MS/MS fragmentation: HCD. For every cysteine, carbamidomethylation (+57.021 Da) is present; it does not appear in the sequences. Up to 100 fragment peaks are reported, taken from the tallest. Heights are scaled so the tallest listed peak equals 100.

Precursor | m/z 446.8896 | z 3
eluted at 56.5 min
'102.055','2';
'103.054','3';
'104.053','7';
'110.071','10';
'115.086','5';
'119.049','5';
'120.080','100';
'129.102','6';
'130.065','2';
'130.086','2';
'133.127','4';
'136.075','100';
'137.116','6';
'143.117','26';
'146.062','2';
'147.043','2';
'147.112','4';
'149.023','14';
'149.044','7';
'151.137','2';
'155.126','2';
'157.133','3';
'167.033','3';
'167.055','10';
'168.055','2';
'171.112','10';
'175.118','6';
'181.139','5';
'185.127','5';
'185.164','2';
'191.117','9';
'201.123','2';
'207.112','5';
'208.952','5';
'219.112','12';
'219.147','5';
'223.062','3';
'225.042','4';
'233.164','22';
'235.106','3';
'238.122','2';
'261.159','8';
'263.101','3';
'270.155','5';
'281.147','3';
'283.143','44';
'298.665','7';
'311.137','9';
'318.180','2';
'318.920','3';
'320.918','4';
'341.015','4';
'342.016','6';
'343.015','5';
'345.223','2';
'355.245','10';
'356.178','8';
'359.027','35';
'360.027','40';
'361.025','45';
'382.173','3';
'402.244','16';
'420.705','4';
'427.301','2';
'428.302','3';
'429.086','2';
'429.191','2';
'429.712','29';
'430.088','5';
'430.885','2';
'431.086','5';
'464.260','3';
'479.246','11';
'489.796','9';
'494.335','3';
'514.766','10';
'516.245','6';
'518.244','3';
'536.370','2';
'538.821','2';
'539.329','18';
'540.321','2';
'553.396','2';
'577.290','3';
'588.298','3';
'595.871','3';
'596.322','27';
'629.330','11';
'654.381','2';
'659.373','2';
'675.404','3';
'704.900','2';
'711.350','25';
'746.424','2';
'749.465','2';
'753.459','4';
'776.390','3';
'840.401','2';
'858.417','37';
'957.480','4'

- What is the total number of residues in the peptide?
  The peptide is 12 residues long.

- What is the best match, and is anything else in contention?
  #1 YFAVFDGHGGIR (99%)

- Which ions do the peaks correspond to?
  m/z 110.071: immonium H
m/z 120.080: immonium F
m/z 136.075: immonium Y
m/z 143.117: int(AV-CO)
m/z 171.112: int(AV)
m/z 175.118: y1
m/z 191.117: int(FA-CO)
m/z 219.112: int(FA)
m/z 235.106: int(FD-CO)
m/z 263.101: int(FD)
m/z 270.155: y5^2
m/z 283.143: a2
m/z 298.665: y6^2
m/z 311.137: b2
m/z 318.180: int(FAV)
m/z 345.223: y3
m/z 356.178: y7^2
m/z 382.173: b3
m/z 402.244: y4
m/z 420.705: y8-H2O^2
m/z 429.712: y8^2
m/z 479.246: y9^2
m/z 514.766: y10^2
m/z 588.298: y11^2
m/z 596.322: y6
m/z 711.350: y7
m/z 840.401: y8-H2O
m/z 858.417: y8
m/z 957.480: y9

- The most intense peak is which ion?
  The peak at m/z 136.075 is the ion immonium Y, which here means the immonium ion of tyrosine.